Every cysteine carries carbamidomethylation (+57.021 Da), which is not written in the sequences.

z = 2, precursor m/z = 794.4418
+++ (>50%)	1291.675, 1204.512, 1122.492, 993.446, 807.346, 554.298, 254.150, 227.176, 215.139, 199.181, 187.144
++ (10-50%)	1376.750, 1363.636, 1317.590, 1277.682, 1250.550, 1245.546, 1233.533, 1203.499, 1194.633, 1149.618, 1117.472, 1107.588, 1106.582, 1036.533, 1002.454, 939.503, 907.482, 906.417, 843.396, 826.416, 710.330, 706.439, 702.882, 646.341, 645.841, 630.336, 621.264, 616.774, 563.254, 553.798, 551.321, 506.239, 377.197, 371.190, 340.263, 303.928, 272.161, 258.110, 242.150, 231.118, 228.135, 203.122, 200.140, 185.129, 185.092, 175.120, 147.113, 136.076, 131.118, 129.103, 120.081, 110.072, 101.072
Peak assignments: 175.120 -> y1 +R; 1106.582 -> y10; 553.798 -> y10++; 645.841 -> y12++ +PS; 185.129 -> b2 +LA; 136.076 -> Y immonium
What it could be:
* LALPSPALEYTLGSR (90%)
PTMs: none; Formula: C72H118N18O22; Calculated mass: 1586.8668 Da; Bond coverage: 4 of 14; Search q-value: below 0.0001; Species: Mus musculus; Precursor neutral mass: 1586.869 Da; Order not fixed by the main ion series: L1-A2, P4-S5, P6-S14
Likely co-fragmented peptide: LLIQESVWDEAMR (2+), giving 227.176 -> b2; 340.263 -> b3; 377.197 -> y3; 506.239 -> y4; 807.346 -> y6; 906.417 -> y7; 993.446 -> y8; 1122.492 -> y9; 1250.550 -> y10; 1363.636 -> y11

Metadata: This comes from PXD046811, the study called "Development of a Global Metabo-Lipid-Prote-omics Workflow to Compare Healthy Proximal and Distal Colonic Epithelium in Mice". The sample was prepared from Mus musculus. The sample: genotype: wild type; health: healthy. The digest was prepared with trypsin. Fragmentation was carried out by HCD, with Q Exactive HF-X as the instrument.